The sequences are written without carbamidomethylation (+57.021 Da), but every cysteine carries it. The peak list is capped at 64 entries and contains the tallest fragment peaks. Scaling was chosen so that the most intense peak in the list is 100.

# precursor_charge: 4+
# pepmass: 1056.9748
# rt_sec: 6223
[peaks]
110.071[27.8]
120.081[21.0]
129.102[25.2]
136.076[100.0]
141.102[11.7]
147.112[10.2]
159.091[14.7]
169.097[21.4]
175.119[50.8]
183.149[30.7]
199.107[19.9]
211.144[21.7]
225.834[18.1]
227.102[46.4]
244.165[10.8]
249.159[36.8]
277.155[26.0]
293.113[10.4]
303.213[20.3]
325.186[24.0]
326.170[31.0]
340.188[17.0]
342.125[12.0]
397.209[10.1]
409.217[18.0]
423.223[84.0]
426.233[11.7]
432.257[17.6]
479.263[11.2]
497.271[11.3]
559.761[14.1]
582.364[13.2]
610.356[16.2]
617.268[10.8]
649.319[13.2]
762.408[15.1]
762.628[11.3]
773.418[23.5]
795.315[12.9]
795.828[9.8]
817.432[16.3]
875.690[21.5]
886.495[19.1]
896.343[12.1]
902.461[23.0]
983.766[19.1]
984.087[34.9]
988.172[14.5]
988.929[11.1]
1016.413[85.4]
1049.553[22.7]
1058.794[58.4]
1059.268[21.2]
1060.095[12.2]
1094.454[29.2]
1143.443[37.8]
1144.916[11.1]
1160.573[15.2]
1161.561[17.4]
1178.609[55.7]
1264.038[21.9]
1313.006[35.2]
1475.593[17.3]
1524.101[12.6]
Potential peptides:
#1 YLPLNTALYEPPLDPELPALDSDGDS(+79.97)DDGEDGRGDEKR [low, 50%]
#2 YLPLNTALYEPPLDPELPALDS(+79.97)DGDSDDGEDGRGDEKR [very low, 30%]
Same sequence; the site is what is uncertain.
Protein's organism: Homo sapiens
Observed mass: 4223.870 Da
Annotation (top candidate):
136.076	imm(Y)
141.102	int PA-CO
169.097	int PA
175.119	y1
183.149	int LP-CO
199.107	int EP-CO
211.144	int LP
227.102	int EP
249.159	a2
277.155	b2
293.113	int YE
303.213	y2
325.186	int PLN
326.170	int PLD
340.188	int PEL
397.209	int PALD
409.217	y7++
423.223	int PPLD
426.233	int PLNT
432.257	y3
497.271	int PLNTA
559.761	y10++
610.356	int PLNTAL
617.268	y11++
649.319	int PPLDPE
762.628	y21+++
773.418	b7
795.315	y15-H3PO4++
817.432	y7
875.690	y24+++
886.495	b8
896.343	y17-H3PO4++
984.087	y27+++
1049.553	b9
1094.454	y21-H3PO4++
1143.443	y21++
1178.609	b10
1264.038	y24-H3PO4++
1475.593	y27++

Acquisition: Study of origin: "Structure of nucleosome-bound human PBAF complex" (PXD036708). Taxonomy: Homo sapiens. The sample: strain: Expi293F; material: purified recombinant PBAF complex bound to acetylated nucleosome; treatment: DSS cross-linking with ADP-BeF3. The proteins underwent trypsin digestion. The instrument was Q Exactive, and the fragmentation method was HCD.